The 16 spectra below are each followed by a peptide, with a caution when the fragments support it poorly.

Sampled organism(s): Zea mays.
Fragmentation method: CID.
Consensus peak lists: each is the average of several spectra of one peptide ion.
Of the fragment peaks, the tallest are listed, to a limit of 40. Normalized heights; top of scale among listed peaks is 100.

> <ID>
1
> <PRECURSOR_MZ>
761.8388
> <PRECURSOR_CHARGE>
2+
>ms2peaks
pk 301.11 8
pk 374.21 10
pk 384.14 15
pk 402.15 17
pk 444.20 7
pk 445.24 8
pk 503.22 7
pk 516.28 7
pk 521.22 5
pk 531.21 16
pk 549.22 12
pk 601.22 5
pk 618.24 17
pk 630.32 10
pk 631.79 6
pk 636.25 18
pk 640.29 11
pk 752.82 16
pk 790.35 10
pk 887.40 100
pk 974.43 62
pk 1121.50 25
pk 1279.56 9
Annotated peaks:
374.21 y_3
445.24 y_4
516.28 y_5
630.32 y_6
790.35 y_7
887.40 y_8
444.20 y_8^2
974.43 y_9
1121.50 y_10
1279.56 y_12
640.29 y_12^2
301.11 b_3
402.15 b_4
549.22 b_5
636.25 b_6
384.14 b_4-18
531.21 b_5-18
618.24 b_6-18
521.22 a_5
752.82 p-18^2
First choice: DQGTFSPC(cam)NAAQAR
Est. probability: 99%

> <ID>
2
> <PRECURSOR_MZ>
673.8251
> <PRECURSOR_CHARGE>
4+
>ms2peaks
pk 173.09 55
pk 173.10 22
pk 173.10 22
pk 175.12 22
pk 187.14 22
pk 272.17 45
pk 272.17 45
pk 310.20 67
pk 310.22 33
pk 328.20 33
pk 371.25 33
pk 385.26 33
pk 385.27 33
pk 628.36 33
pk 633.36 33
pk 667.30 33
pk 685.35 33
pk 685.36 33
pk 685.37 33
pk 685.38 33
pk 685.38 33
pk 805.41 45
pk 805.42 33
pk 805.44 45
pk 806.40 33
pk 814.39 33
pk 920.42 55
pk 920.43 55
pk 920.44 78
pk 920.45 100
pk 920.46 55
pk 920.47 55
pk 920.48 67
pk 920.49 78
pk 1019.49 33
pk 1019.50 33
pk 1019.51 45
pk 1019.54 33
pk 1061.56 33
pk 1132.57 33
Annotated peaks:
175.12 y_1
272.17 y_2
385.26 y_3
628.36 y_5
685.36 y_6
814.39 y_7
667.30 b_6
1061.56 y_20-17^2
First choice: DHPGM(ox)IQVFLGHSGGLDTEGNELPR
Est. probability: 90%

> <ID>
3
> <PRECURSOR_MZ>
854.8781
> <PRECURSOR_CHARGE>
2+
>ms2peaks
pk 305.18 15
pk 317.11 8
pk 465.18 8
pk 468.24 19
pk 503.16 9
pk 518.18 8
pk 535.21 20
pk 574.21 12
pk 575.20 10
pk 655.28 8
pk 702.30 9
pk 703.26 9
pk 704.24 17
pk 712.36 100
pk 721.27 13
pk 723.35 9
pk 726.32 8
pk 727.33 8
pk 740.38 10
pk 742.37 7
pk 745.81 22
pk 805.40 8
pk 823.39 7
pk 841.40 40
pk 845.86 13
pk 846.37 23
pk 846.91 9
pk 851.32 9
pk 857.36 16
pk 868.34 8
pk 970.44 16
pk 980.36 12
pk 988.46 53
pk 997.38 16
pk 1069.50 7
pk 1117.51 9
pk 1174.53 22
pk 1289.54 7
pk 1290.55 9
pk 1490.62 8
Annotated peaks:
305.18 y_3
468.24 y_4
712.36 y_6
841.40 y_7
988.46 y_8
1117.51 y_9
1174.53 y_10
1289.54 y_11
702.30 y_12^2
1490.62 y_13
745.81 y_13^2
535.21 b_5
721.27 b_7
868.34 b_8
997.38 b_9
823.39 y_7-18
970.44 y_8-18
518.18 b_5-17
574.21 b_6-18
575.20 b_6-17
703.26 b_7-18
704.24 b_7-17
851.32 b_8-17
980.36 b_9-17
845.86 p-18^2
846.37 p-17^2
317.11 int(SND)
1290.55 y_11 13C
First choice: AFSNDGEFEPFYGTK
Est. probability: 99%

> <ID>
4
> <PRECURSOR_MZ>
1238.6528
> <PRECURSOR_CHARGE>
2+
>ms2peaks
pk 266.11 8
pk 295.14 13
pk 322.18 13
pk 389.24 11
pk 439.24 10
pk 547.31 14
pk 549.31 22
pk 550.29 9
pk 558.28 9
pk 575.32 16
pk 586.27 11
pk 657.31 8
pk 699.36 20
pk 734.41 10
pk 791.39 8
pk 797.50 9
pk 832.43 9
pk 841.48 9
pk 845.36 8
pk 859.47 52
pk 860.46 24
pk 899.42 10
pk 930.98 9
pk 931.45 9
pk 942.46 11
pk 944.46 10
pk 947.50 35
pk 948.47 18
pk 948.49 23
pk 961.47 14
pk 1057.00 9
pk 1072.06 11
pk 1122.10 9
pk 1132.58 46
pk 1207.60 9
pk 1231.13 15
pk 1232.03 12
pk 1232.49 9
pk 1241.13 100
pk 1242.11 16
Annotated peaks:
322.18 y_2
549.31 y_4
859.47 y_7
1132.58 y_9
575.32 b_5
558.28 b_5-17
942.46 b_9-18
547.31 a_5
860.46 y_7 13C
First choice: ALYNLGQAEGLTIWSPNVNIFR
Est. probability: 60%
Runners-up: none of these (40%)

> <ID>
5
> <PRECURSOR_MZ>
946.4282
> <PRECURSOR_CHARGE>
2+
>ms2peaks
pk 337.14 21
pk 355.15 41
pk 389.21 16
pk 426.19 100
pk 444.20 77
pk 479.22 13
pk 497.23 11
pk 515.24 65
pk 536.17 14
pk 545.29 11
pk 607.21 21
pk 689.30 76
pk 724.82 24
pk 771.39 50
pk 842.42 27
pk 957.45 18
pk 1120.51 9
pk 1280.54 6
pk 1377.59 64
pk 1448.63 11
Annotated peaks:
389.21 y_3
545.29 y_5
771.39 y_7
842.42 y_8
957.45 y_9
1120.51 y_10
1280.54 y_11
1377.59 y_12
689.30 y_12^2
1448.63 y_13
724.82 y_13^2
444.20 b_5
515.24 b_6
355.15 b_4-18
426.19 b_5-18
497.23 b_6-18
536.17 int(PC(cam)YD)
607.21 int(PC(cam)YDA)
First choice: (ac)-AASTAAPC(cam)YDAPEGVDVR
Est. probability: 99%

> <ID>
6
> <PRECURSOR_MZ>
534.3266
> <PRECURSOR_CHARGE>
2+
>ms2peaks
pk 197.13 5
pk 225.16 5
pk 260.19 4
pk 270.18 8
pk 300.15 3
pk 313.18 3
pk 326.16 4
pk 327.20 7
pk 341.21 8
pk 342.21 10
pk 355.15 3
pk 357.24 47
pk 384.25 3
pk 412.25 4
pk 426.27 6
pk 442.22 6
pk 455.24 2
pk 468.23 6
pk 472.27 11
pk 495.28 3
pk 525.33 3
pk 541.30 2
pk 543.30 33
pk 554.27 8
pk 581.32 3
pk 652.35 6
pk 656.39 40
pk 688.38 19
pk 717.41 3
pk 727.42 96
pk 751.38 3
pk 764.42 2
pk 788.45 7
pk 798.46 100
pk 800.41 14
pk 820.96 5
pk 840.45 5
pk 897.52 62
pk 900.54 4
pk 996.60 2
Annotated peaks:
260.19 y_2
357.24 y_3
472.27 y_4
543.30 y_5
656.39 y_6
727.42 y_7
798.46 y_8
897.52 y_9
270.18 b_3
341.21 b_4
412.25 b_5
525.33 b_6
455.24 y_4-17
384.25 a_5
300.15 int(LAD)
326.16 int(DPL)
327.20 int(AALA)
First choice: AVVAALADPLK
Est. probability: 99%

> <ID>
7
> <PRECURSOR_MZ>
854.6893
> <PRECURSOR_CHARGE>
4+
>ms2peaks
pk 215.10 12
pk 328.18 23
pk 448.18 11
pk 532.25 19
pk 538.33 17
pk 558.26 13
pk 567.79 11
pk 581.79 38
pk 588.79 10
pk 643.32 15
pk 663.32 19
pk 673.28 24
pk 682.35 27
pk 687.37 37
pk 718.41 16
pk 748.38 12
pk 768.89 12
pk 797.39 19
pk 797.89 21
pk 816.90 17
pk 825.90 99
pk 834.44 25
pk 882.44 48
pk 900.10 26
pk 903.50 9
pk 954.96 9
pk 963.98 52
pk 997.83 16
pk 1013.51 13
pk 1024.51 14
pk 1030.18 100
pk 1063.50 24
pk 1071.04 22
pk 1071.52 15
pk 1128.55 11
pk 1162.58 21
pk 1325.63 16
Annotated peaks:
538.33 y_4
903.50 y_7
682.35 y_11^2
797.39 y_13^2
825.90 y_14^2
882.44 y_15^2
963.98 y_16^2
1013.51 y_17^2
1071.04 y_18^2
900.10 y_23^3
997.83 y_26^3
1030.18 y_27^3
215.10 b_2
328.18 b_3
718.41 b_7
816.90 y_14-18^2
954.96 y_16-18^2
448.18 int(AFND)
558.26 int(PQAFN)
673.28 int(PQAFND)
797.89 y_13^2 13C
First choice: DVIPPPVPQAFNDVYIGTELMDTDLHHIIR
Est. probability: 90%

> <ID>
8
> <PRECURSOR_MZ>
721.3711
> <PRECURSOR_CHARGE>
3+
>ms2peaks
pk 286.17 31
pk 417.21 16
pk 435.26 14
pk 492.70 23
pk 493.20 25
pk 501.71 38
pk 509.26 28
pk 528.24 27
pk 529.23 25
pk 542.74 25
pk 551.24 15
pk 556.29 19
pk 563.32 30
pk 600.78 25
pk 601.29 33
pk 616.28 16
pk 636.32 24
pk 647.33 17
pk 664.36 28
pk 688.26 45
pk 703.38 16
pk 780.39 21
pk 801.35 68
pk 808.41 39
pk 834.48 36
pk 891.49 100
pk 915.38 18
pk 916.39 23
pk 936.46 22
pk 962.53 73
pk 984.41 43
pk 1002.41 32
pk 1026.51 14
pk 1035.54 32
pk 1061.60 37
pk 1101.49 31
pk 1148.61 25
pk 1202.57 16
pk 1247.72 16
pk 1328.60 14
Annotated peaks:
435.26 y_3
563.32 y_5
664.36 y_6
834.48 y_8
891.49 y_9
962.53 y_10
1061.60 y_11
1247.72 y_13
688.26 b_5
801.35 b_6
915.38 b_7
1002.41 b_8
501.71 b_8^2
1101.49 b_9
551.24 b_9^2
600.78 b_10^2
1328.60 b_12
703.38 y_7-18
984.41 b_8-18
492.70 b_8-18^2
493.20 b_8-17^2
542.74 b_9-17^2
286.17 int(SVV)
529.23 int(DWIN)
601.29 b_10^2 13C
First choice: DRDDWINSVVAGLGTGALFR
Est. probability: 99%

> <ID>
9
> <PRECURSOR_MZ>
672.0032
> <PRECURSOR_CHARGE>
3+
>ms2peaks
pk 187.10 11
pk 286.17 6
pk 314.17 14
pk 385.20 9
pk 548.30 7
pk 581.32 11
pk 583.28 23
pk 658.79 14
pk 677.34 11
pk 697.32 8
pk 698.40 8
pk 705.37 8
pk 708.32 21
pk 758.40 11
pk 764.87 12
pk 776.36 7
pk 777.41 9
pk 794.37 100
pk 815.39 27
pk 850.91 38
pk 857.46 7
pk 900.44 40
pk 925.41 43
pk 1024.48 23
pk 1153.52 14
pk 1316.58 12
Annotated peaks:
583.28 y_5
697.32 y_6
794.37 y_7
925.41 y_8
1024.48 y_9
1153.52 y_10
1316.58 y_11
658.79 y_11^2
708.32 y_12^2
764.87 y_13^2
815.39 y_14^2
850.91 y_15^2
900.44 y_16^2
314.17 b_3
385.20 b_4
698.40 b_7
776.36 y_7-18
581.32 b_6-18
187.10 a_2
286.17 a_3
First choice: DVVATIVYEVMPNPSDHK
Est. probability: 99%

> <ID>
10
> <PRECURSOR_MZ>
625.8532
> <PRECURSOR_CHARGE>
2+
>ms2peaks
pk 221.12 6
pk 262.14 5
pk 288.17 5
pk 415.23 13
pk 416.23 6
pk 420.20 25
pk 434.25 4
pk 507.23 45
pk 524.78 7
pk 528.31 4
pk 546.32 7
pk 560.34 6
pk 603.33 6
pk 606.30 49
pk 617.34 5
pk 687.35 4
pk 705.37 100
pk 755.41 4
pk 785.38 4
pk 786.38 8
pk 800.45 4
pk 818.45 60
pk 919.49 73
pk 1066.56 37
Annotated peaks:
262.14 y_2
420.20 y_4
507.23 y_5
606.30 y_6
705.37 y_7
818.45 y_8
919.49 y_9
1066.56 y_10
546.32 b_5
687.35 y_7-18
800.45 y_8-18
524.78 y_10-18^2
415.23 b_4-18
528.31 b_5-18
617.34 p-17^2
416.23 b_4-18 13C
First choice: ALFTIVVSGTDK
Est. probability: 99%

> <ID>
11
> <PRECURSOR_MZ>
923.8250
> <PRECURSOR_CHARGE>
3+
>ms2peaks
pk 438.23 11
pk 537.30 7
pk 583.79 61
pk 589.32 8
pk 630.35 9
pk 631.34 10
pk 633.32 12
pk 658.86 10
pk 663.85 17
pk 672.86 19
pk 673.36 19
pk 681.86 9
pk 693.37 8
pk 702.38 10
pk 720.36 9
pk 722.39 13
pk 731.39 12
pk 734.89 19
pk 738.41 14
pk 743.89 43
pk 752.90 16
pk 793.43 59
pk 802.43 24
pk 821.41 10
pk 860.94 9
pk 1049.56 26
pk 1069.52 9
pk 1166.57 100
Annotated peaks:
589.32 y_6
720.36 y_7
821.41 y_8
1069.52 y_10
1166.57 y_11
583.79 y_11^2
633.32 y_12^2
860.94 y_17^2
738.41 b_8
1049.56 b_11
630.35 b_13^2
658.86 b_14^2
702.38 b_15^2
752.90 b_16^2
802.43 b_17^2
693.37 b_15-18^2
743.89 b_16-18^2
793.43 b_17-18^2
First choice: AAPVTAARPDVPLGSTVPFTTMQGAVSK
Est. probability: 90%

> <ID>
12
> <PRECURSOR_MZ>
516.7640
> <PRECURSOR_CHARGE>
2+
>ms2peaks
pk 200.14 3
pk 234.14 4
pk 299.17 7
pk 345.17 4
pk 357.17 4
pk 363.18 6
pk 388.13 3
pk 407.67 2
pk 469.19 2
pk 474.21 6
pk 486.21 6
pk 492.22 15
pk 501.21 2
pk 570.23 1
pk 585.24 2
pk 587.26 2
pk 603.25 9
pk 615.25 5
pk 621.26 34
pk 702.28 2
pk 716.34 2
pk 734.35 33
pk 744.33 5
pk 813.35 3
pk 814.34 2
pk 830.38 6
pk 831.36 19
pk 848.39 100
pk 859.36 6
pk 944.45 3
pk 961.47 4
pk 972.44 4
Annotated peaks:
234.14 y_2
363.18 y_3
492.22 y_4
621.26 y_5
734.35 y_6
848.39 y_7
961.47 y_8
299.17 b_3
345.17 y_3-18
474.21 y_4-18
603.25 y_5-18
716.34 y_6-18
830.38 y_7-18
831.36 y_7-17
944.45 y_8-17
357.17 int(NLE)
388.13 int(EEE)
486.21 int(NLEE)
501.21 int(LEEE)
First choice: AINLEEESK
Est. probability: 99%

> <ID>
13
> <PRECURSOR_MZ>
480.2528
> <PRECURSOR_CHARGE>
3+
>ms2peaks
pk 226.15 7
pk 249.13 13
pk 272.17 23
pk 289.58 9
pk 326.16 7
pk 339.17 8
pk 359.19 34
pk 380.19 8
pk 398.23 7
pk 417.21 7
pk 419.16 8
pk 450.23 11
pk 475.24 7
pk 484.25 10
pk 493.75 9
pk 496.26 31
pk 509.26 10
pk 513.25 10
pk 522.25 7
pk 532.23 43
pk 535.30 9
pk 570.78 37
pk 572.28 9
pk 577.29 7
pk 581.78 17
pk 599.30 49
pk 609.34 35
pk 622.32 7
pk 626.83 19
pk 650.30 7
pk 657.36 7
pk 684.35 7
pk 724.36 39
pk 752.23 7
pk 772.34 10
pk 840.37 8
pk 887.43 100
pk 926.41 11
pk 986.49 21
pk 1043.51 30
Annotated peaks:
272.17 y_2
359.19 y_3
496.26 y_4
609.34 y_5
724.36 y_6
887.43 y_7
986.49 y_8
493.75 y_8^2
1043.51 y_9
522.25 y_9^2
570.78 y_10^2
599.30 y_11^2
684.35 y_13^2
513.25 y_9-18^2
417.21 int(PGVY)
532.23 int(PGVYD)
First choice: AGIGPGVYDIHSPR
Est. probability: 99%

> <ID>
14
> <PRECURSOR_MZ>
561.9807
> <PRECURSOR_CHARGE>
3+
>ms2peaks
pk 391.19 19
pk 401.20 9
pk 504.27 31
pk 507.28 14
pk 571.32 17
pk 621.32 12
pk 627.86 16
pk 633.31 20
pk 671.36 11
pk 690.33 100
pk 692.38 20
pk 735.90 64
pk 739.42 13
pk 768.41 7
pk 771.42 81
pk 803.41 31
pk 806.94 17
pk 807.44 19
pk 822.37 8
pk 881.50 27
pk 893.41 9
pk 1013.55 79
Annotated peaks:
391.19 y_3
504.27 y_4
633.31 y_5
690.33 y_6
803.41 y_7
1013.55 y_9
507.28 y_9^2
571.32 y_10^2
627.86 y_11^2
692.38 y_12^2
735.90 y_13^2
771.42 y_14^2
806.94 y_15^2
671.36 b_7
768.41 b_8
881.50 b_9
401.20 int(ASEL)
807.44 y_15^2 13C
First choice: AAASELKPILGEIESR
Est. probability: 99%

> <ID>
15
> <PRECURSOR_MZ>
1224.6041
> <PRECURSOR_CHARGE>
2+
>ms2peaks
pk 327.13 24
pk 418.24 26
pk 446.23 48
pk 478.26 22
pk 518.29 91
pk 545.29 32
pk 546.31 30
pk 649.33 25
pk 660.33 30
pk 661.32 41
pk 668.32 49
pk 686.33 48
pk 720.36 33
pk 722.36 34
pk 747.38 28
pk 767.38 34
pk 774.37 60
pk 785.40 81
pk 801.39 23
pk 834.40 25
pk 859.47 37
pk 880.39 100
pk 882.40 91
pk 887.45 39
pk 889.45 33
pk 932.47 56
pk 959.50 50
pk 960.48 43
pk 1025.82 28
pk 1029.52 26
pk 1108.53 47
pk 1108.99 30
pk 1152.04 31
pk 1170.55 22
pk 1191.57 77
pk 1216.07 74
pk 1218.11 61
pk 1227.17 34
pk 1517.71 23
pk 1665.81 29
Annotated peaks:
518.29 y_5
649.33 y_6
720.36 y_7
880.39 y_8
1191.57 y_11
446.23 b_4
545.29 b_5
660.33 b_6
774.37 b_8
887.45 b_9
1029.52 b_11
418.24 a_4
859.47 a_9
1216.07 p-17^2
First choice: AFNLVDGGLAANNPTLC(cam)AMGQVSK
Est. probability: 90%

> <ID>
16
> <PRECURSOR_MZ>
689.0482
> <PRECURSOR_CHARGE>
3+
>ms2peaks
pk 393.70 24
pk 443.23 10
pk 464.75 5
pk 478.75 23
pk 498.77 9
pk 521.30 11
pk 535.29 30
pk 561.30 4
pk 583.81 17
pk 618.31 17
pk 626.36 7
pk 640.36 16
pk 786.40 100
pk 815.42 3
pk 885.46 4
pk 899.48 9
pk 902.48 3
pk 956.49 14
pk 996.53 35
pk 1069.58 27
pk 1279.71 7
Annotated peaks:
561.30 y_5
618.31 y_6
786.40 y_8
393.70 y_8^2
899.48 y_9
996.53 y_10
498.77 y_10^2
885.46 b_9
443.23 b_9^2
956.49 b_10
478.75 b_10^2
1069.58 b_11
535.29 b_11^2
583.81 b_12^2
1279.71 b_13
640.36 b_13^2
902.48 b_19^2
First choice: AAVLNHHAAALPLPAGADLSR
Est. probability: 90%